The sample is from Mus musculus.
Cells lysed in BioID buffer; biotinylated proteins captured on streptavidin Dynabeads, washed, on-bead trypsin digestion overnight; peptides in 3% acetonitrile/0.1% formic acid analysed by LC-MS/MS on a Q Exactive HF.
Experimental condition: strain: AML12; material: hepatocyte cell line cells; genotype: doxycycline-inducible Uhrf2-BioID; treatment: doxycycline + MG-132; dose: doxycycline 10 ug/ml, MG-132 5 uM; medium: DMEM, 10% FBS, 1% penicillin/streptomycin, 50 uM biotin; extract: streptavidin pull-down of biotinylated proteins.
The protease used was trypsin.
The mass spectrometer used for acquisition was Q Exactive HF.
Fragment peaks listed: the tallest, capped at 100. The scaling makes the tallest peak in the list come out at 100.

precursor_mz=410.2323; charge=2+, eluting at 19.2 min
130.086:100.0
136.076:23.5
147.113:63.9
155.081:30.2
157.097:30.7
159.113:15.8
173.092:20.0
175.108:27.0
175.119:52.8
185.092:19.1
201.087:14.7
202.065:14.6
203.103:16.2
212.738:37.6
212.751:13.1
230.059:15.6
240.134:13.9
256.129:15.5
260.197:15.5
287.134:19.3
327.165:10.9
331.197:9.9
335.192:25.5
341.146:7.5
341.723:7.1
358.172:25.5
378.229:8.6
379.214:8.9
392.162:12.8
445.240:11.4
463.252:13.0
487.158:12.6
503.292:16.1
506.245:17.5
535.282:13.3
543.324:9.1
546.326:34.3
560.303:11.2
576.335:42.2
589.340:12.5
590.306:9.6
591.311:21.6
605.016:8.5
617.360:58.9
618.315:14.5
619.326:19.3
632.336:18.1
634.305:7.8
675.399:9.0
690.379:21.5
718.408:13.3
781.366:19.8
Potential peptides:
#1 TTASQALK: 98%
Monoisotopic mass: 818.4498 Da; Error: +0.3 ppm; Bonds covered: 5 of 7; From protein: Cyclin-dependent kinase 7 (Cdk7, Q03147); Organism: Mus musculus; Neutral mass: 818.450 Da; Residues whose order the peaks leave open: S4-A6
Peak assignments: y1-NH3 (130.086), y1 (147.113), a2 (175.108), b2-H2O (185.092), b2 (203.103), b3-H2O (256.129), y2 (260.197), int(ASQ) (287.134), int(ASQA) (358.172), y5 (546.326), y6 (617.360), y7 (718.408)